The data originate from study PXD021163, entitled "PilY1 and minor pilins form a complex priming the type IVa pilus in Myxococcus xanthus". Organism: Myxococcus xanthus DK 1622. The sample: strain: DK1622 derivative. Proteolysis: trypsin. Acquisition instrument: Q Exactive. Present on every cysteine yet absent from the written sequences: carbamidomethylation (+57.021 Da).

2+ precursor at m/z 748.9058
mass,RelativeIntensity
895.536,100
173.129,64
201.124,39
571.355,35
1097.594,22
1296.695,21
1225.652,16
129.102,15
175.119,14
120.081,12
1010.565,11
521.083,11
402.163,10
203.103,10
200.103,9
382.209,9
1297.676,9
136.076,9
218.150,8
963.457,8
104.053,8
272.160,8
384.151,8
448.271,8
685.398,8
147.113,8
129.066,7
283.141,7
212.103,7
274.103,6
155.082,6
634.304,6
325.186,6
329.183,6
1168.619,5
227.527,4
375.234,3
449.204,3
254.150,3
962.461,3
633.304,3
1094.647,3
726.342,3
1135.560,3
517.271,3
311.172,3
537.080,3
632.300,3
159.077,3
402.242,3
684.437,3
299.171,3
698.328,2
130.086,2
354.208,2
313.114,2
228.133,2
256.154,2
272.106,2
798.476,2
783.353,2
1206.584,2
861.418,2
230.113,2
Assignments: [(129.066, "internal AG"), (159.077, "internal AS"), (173.129, "a2"), (175.119, "y1"), (200.103, "internal AGA"), (201.124, "b2"), (212.103, "internal PN"), (228.133, "internal NL"), (254.150, "b3-H2O"), (272.160, "b3"), (274.103, "internal ASD"), (299.171, "internal VAGA"), (311.172, "b4-H2O"), (325.186, "internal PNL"), (329.183, "b4"), (375.234, "y3"), (382.209, "b5-H2O"), (448.271, "y8++"), (571.355, "y5"), (684.437, "y6"), (798.476, "y7"), (895.536, "y8"), (1010.565, "y9"), (1097.594, "y10"), (1168.619, "y11"), (1225.652, "y12"), (1296.695, "y13")]
Candidate peptides:
1) TVAGASDPNLPVSIR	0.99
Chemical formula: C64H109N19O22
Monoisotopic mass: 1495.7995 Da
Backbone bonds with an ion: 11 of 14
Protein match: PilH (pilH, O30385)
Residues: 2-16
Observed mass: 1495.797 Da
Residues whose order the peaks leave open: T1-V2, P11-V12, S13-I14